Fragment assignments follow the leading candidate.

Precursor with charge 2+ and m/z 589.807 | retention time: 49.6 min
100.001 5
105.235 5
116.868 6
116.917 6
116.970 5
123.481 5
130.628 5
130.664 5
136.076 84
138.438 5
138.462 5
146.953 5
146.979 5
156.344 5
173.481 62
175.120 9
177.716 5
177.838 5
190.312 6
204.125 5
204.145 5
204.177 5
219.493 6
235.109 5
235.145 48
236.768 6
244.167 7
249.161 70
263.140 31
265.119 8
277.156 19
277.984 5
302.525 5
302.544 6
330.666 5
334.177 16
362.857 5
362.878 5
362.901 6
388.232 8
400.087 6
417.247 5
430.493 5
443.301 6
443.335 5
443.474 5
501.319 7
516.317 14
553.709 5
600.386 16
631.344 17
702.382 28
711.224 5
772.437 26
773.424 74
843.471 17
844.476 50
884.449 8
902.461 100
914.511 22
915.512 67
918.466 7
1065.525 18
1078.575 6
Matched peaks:
175.120	y1
417.247	y3
516.317	y4
631.344	y5
702.382	y6
773.424	y7
902.461	y8
1065.525	y9
277.156	b2
884.449	y8-H2O
249.161	a2
136.076	imm. Y
Sequences that fit:
#1 LYEAADVLER, probability 99%
PTMs: none; Monoisotopic mass: 1177.5979 Da; Intensity explained: 43%; Bonds covered: 8 of 9; From protein: Replicative DNA helicase (dnaB, Q72DH0); Residues: 313-322; Observed mass: 1177.599 Da; Order not shown by the fragments: L8-E9
Another precursor seems to contribute: VYAAGDVIGGVR (2+), giving b2 263.140, b3 334.177, y4 388.232, y5 501.319, y6 600.386, y8 772.437, y9 843.471, y10 914.511

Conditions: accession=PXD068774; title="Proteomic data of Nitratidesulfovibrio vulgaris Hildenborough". The biological material was derived from Nitratidesulfovibrio vulgaris str. Hildenborough. Sample conditions: strain: Hildenborough DSM 644; material: whole cell pellet; treatment: no sulfamethoxazole; dose: 0 µM; medium: hydrogen, acetate, sulfate; time: day 31, late stationary phase; extract: tryptic digest of crude extract. Digestion enzyme: trypsin. Instrument = Orbitrap Fusion; fragmentation = HCD.